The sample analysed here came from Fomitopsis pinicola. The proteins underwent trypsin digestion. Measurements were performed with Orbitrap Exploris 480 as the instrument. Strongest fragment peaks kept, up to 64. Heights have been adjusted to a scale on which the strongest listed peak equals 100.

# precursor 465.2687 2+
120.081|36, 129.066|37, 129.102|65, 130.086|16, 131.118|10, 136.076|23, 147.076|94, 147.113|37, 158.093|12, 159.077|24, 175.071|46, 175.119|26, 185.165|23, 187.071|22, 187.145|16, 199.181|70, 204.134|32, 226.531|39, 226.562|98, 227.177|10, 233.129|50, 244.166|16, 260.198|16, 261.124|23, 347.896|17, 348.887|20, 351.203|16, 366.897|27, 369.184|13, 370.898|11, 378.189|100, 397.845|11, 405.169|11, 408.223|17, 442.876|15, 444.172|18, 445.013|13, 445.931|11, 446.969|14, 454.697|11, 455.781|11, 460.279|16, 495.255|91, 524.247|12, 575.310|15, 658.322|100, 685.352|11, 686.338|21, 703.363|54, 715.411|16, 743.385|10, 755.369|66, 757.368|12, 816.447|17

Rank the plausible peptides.
#1 IIQDAELK (99%)

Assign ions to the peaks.
ion	m/z
a2	199.181
y1-H2O	129.102
y6	703.363
y1	147.113
y6-NH3	686.338
y7	816.447
y4	460.279
y1-NH3	130.086
y2	260.198
y5	575.310
y6-H2O	685.352
b2	227.177
Apparently also in the isolation window: SSPYSGFGK/2 at m/z 465.22, with b2 175.071, y2 204.134, y3 351.203, y4 408.223, y5 495.255, y6 658.322